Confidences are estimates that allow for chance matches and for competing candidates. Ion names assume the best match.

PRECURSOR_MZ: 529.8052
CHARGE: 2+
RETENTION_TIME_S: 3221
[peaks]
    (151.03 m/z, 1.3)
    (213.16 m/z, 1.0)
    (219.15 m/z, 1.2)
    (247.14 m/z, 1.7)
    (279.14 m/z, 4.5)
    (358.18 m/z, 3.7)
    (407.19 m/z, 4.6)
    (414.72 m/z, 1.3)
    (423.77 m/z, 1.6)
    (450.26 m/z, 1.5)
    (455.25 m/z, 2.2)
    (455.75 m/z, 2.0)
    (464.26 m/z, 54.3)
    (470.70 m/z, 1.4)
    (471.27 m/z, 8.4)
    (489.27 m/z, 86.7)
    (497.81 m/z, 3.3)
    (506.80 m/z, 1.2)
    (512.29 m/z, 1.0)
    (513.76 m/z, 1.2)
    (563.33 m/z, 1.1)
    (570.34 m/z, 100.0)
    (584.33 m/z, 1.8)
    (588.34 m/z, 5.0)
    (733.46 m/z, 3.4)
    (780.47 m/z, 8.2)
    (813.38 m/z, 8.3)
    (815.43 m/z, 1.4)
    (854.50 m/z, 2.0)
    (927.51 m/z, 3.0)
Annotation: 570.34 -> b5; 489.27 -> y4; 464.26 -> b8++; 471.27 -> b4; 780.47 -> b7; 588.34 -> y5; 279.14 -> y2; 358.18 -> int PLM[Oxidation]; 497.81 -> precursor-CH4SO++; 927.51 -> b8; 455.25 -> b8-H2O++; 455.75 -> b8-NH3++
Proposed peptide: RSVQVPLM[Oxidation]L
Confidence: secure
Elemental formula: C46H83N13O13S
Matched intensity: 88%
Protein: Potassium voltage-gated channel subfamily E member 4 (KCNE4, Q8WWG9)
Protein positions: 145-153
Organism: Homo sapiens
Neutral mass: 1057.596 Da
Order not fixed by the main ion series: R1-Q4, P6-L7

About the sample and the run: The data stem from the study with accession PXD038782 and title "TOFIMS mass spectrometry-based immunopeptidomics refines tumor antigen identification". Sampled organism(s): Homo sapiens. Keep in mind that nobody digested this sample with a protease before measuring it. Peptides were fragmented with CID.